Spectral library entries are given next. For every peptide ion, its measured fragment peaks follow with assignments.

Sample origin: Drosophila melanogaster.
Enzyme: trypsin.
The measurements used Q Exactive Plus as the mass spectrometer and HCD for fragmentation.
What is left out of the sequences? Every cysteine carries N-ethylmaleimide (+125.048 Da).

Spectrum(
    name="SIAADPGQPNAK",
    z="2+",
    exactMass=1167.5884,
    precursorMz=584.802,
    peak_list={84.045: (16, "Imm-Q-17"), 84.081: (11, "Imm-K-17"), 86.097: (18, "Imm-L/I"), 97.168: 15, 97.172: 9, 101.072: (6, "Imm-Q"), 102.013: 4, 102.055: 4, 103.356: 4, 110.072: 11, 112.112: 3, 115.087: (14, "AA-28 internal"), 127.087: (5, "PG-28 internal"), 128.107: 6, 129.066: 7, 129.102: (24, "y(1)-18"), 129.984: 4, 137.571: 4, 143.082: (24, "AA internal"), 147.113: (15, "y(1)"), 155.082: (5, "PG internal"), 157.134: 4, 158.093: (4, "GQ-28 internal"), 169.061: 6, 173.129: (97, "a(2)"), 175.119: 18, 186.087: (7, "GQ internal"), 186.124: 6, 199.072: 5, 200.103: 5, 201.123: (73, "b(2)"), 206.727: 4, 212.103: (5, "PN internal"), 225.145: 7, 227.139: 6, 230.113: 5, 240.169: 4, 241.011: 4, 246.181: 5, 258.109: (18, "AAD internal"), 268.165: 6, 272.160: (29, "b(3)"), 275.321: 4, 283.140: (6, "PGQ internal"), 325.187: (4, "b(4)-18"), 343.197: (6, "b(4)"), 348.127: 4, 356.193: (26, "y(7)(2+)"), 357.213: 5, 357.249: 7, 367.903: 4, 382.297: 4, 400.218: 4, 429.245: (41, "y(4)"), 458.224: (8, "b(5)"), 476.219: 9, 484.810: 4, 497.322: 6, 551.775: 15, 553.298: 14, 554.316: 5, 573.313: 5, 574.281: 6, 579.289: 5, 580.159: 5, 603.347: 11, 614.323: (7, "y(6)"), 621.631: 5, 646.083: 4, 711.378: (100, "y(7)"), 724.363: 5, 755.405: 6, 782.404: 5, 826.408: (16, "y(8)"), 839.424: 12, 897.442: (15, "y(9)"), 902.422: 6, 908.247: 4, 968.482: (29, "y(10)"), 1066.451: 4, 1070.479: 4, 1167.904: 4, 1177.466: 4}
)
P(correct): 99%

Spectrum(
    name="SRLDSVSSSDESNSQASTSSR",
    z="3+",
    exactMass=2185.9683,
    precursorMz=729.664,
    peak_list={175.119: (13, "y(1)"), 184.307: 8, 232.673: 10, 331.674: 10, 336.135: 8, 349.183: (12, "y(3)"), 450.231: (24, "y(4)"), 472.251: (16, "b(4)"), 503.733: (9, "y(10)-18(2+)"), 537.263: (76, "y(5)"), 559.772: 8, 608.300: (100, "y(6)"), 617.267: (10, "b(12)-17(2+)"), 638.367: 14, 658.353: (47, "b(6)"), 674.294: 12, 717.994: 12, 723.663: (13, "parent-18(3+)"), 726.318: (26, "b(14)(2+)"), 727.374: (12, "b(7)-18"), 736.357: (40, "y(7)"), 744.736: 9, 745.383: (37, "b(7)"), 778.104: 11, 790.975: 11, 823.390: (41, "y(8)"), 903.169: 11, 919.448: (16, "b(9)"), 937.435: (30, "y(9)"), 955.794: 10, 1024.472: (26, "y(10)"), 1034.472: (23, "b(10)"), 1163.520: (33, "b(11)"), 1250.550: (13, "b(12)"), 1364.592: (16, "b(13)"), 1580.974: 11, 1632.260: 13, 1737.733: 12, 1905.164: 11, 1989.774: 10}
)
P(correct): 99%

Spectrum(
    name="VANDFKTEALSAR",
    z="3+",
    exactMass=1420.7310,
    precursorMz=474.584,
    peak_list={101.071: 10, 102.056: (18, "Imm-E"), 110.072: 11, 112.112: 5, 120.081: (35, "Imm-F"), 129.102: 79, 130.086: 10, 136.076: 14, 143.118: (73, "a(2)"), 147.113: 16, 155.118: 9, 157.097: 26, 157.134: 9, 158.093: (6, "y(1)-17"), 159.113: 5, 171.113: (52, "b(2)"), 173.129: (16, "LS-28 internal"), 175.119: (36, "y(1)"), 183.149: 8, 185.092: 28, 185.165: 8, 186.087: (7, "AN internal"), 187.144: 8, 201.124: (16, "LS internal"), 213.160: 5, 224.413: 7, 225.123: 6, 227.175: 7, 229.118: 15, 230.077: (13, "ND internal"), 233.165: 7, 246.156: (31, "y(2)"), 251.176: 11, 275.176: 14, 276.171: (9, "FK internal"), 286.186: 6, 298.176: 5, 301.114: (17, "AND internal"), 333.188: (33, "y(3)"), 375.199: 13, 377.145: (11, "NDF internal"), 379.195: 7, 403.161: 5, 409.219: 5, 417.728: 6, 431.724: 53, 438.251: (20, "y(8)(2+)"), 445.267: 6, 446.236: 22, 446.272: (19, "y(4)"), 448.422: 5, 466.235: 6, 502.780: (6, "y(9)-18(2+)"), 505.696: 13, 511.096: 7, 511.785: (27, "y(9)(2+)"), 517.274: 6, 517.309: (24, "y(5)"), 520.108: 5, 524.907: 32, 525.107: 34, 525.308: 15, 530.715: 5, 533.917: 8, 534.119: 18, 534.520: 6, 537.276: 14, 537.706: 15, 537.907: 24, 538.107: 19, 545.314: 21, 546.712: 5, 546.919: 7, 547.118: 8, 547.283: 41, 569.300: (19, "y(10)(2+)"), 580.383: 6, 617.314: (12, "y(11)-18(2+)"), 617.808: (16, "y(11)-17(2+)"), 626.320: (86, "y(11)(2+)"), 643.389: 10, 644.381: 44, 644.865: 7, 645.117: 6, 646.350: (19, "y(6)"), 652.305: 47, 652.834: (11, "y(12)-18(2+)"), 653.326: (18, "y(12)-17(2+)"), 658.317: (13, "b(6)-17"), 661.839: (100, "y(12)(2+)"), 676.326: 30, 680.337: 16, 689.345: 8, 729.393: (6, "y(7)-18"), 747.399: (77, "y(7)"), 757.384: 8, 765.388: 36, 775.396: 11, 875.494: (26, "y(8)"), 1022.562: (6, "y(9)")}
)
P(correct): 99%

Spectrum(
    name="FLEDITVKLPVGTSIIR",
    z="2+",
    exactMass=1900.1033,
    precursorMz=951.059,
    peak_list={136.076: 6, 147.113: 10, 159.092: 7, 159.113: 13, 175.119: (12, "y(1)"), 183.149: 3, 187.108: 22, 197.128: (3, "PV internal"), 201.123: (3, "TV internal"), 214.086: 3, 219.149: 4, 226.119: 9, 233.165: (14, "a(2)"), 243.134: (4, "LE internal"), 244.129: 7, 245.077: (3, "ED internal"), 247.144: 5, 261.157: (25, "b(2)"), 272.172: 4, 286.176: 17, 330.166: (5, "DIT internal"), 358.160: (5, "LED internal"), 390.201: (5, "b(3)"), 391.198: 3, 408.225: 16, 409.154: 3, 433.245: 6, 442.302: (3, "ITVK internal"), 479.261: 17, 505.230: (29, "b(4)"), 518.226: 3, 540.266: 3, 572.307: 4, 588.266: 5, 590.319: (12, "a(5)"), 606.274: 5, 618.314: (9, "b(5)"), 642.358: 8, 642.407: (5, "y(12)(2+)"), 646.387: (5, "y(6)"), 648.316: 3, 665.341: 18, 687.335: 10, 698.950: (9, "y(13)(2+)"), 701.350: (8, "b(6)-18"), 705.346: 4, 719.361: (10, "b(6)"), 734.855: 4, 747.365: 4, 756.465: (8, "y(14)(2+)"), 763.444: 3, 776.391: 6, 778.427: 4, 782.423: 3, 800.419: (12, "b(7)-18"), 808.390: 12, 808.891: 13, 818.431: (6, "b(7)"), 820.981: (9, "y(15)(2+)"), 825.926: 5, 842.511: (100, "y(8)"), 857.926: 8, 858.424: 10, 877.527: (3, "y(16)(2+)"), 906.522: 6, 918.976: 26, 929.042: 3, 942.059: (10, "parent-18(2+)"), 942.466: 7, 944.477: 4, 946.529: (4, "b(8)"), 955.595: (45, "y(9)"), 1021.546: 9, 1026.593: 6, 1027.598: 9, 1041.599: (8, "b(9)-18"), 1059.610: (33, "b(9)"), 1083.688: (54, "y(10)"), 1123.526: 3, 1139.682: 3, 1140.688: 5, 1144.558: 3, 1182.757: (24, "y(11)"), 1207.621: 6, 1236.605: 9, 1238.616: 3, 1283.805: (40, "y(12)"), 1321.672: 10, 1371.608: 3, 1396.885: (5, "y(13)"), 1404.708: 6, 1422.689: 4, 1442.640: 3, 1468.704: 5, 1493.725: 3, 1494.737: 3, 1511.922: (3, "y(14)"), 1551.771: 4, 1615.772: 4, 1640.964: (3, "y(15)")}
)
P(correct): 99%